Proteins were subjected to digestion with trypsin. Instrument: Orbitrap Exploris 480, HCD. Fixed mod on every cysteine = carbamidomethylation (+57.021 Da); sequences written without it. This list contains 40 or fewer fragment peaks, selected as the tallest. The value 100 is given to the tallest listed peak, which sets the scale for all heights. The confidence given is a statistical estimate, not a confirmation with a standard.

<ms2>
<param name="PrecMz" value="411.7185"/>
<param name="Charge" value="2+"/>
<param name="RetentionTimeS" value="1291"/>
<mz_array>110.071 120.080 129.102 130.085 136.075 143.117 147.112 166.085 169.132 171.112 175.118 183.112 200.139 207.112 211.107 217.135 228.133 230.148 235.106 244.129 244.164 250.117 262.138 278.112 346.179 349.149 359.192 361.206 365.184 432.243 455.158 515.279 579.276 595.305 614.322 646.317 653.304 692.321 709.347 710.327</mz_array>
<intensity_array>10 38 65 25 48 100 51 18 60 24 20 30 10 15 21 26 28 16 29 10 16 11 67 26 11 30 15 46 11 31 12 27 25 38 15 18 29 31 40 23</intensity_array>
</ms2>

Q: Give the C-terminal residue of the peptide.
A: Residue: lysine (K).

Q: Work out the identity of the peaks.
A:
147.112  y(1)
262.138  y(2)
361.206  y(3)
432.243  y(4)
595.305  y(5)
709.347  y(6)
228.133  b(2)
129.102  y(1)-H2O
130.085  y(1)-NH3
244.129  y(2)-H2O
692.321  y(6)-NH3
211.107  b(2)-NH3
200.139  a(2)
349.149  int NYA
136.075  Imm-Y

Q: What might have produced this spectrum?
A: LNYAVDK
Estimated confidence: 99%